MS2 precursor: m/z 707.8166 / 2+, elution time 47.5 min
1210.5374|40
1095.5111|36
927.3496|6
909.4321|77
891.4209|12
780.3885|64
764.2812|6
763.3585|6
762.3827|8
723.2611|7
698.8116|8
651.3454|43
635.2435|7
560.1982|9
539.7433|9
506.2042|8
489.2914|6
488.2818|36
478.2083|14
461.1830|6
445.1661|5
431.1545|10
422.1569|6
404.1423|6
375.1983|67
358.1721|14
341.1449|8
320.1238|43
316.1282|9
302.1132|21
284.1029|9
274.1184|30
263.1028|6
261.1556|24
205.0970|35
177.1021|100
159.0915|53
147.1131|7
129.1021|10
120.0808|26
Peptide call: GFDWEEYINNK
Assignment confidence: 0.99
PTMs: none | Measured neutral mass: 1413.619 Da
Assignments: y1 +K 147.1131 | y2 +N 261.1556 | y3 +N 375.1983 | y4 +I 488.2818 | y5 +Y 651.3454 | y6 +E 780.3885 | y7 +E 909.4321 | y8 +W 1095.5111 | y9 +D 1210.5374 | b2 +GF 205.0970 | b3 +D 320.1238 | b4 +W 506.2042 | b5 +E 635.2435 | b6 +E 764.2812 | b7 +Y 927.3496 | y1-H2O 129.1021 | y3-NH3 358.1721 | y6-H2O 762.3827 | y6-NH3 763.3585 | y7-H2O 891.4209 | y8-NH3²⁺ 539.7433 | b3-H2O 302.1132 | a2 177.1021 | a4 478.2083 | parent-H2O²⁺ 698.8116 | int(FD) 263.1028 | int(WE) 316.1282 | int(EEY-H2O) 404.1423 | int(EEY) 422.1569 | int(DWE) 431.1545 | int(DWEE) 560.1982 | F immonium 120.0808 | W immonium 159.0915

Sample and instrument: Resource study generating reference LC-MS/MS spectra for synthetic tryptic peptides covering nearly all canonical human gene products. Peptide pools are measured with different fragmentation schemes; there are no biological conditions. Sample conditions: run type: standard. Dissociation method: HCD. Source: synthetic peptides.